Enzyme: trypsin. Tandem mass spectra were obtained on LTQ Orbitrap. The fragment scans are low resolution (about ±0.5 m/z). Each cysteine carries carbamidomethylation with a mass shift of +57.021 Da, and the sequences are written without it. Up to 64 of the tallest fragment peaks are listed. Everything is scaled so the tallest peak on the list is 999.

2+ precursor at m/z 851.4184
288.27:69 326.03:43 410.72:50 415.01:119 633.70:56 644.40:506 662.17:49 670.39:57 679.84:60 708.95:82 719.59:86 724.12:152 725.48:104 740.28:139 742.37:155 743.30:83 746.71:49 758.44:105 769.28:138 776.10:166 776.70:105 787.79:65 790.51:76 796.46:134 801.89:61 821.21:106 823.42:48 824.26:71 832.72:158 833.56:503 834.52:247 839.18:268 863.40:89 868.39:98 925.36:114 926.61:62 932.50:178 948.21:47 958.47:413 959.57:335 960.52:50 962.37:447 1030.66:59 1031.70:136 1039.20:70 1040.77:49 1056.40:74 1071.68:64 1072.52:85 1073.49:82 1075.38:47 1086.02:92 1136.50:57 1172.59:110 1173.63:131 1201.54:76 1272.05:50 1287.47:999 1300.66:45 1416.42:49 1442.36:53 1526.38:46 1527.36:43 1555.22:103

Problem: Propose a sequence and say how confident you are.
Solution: ADVEPDIVSCNEILK (99%)

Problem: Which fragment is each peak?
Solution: 415.01 = b4, 644.40 = y11++, 708.95 = y12++, 740.28 = b7, 758.44 = y13++, 776.10 = y6, 821.21 = b8-H2O, 839.18 = b8, 863.40 = y7, 962.37 = y8, 1075.38 = y9, 1287.47 = y11, 1416.42 = y12, 1442.36 = b13

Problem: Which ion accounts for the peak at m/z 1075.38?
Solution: The peak at m/z 1075.38 is assigned to y9, which represents the last 9 residues (IVSCNEILK), charge 1+.

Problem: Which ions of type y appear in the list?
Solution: y6, y7, y8, y9, y11, y12 and y13.

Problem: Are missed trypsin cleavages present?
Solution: It has none.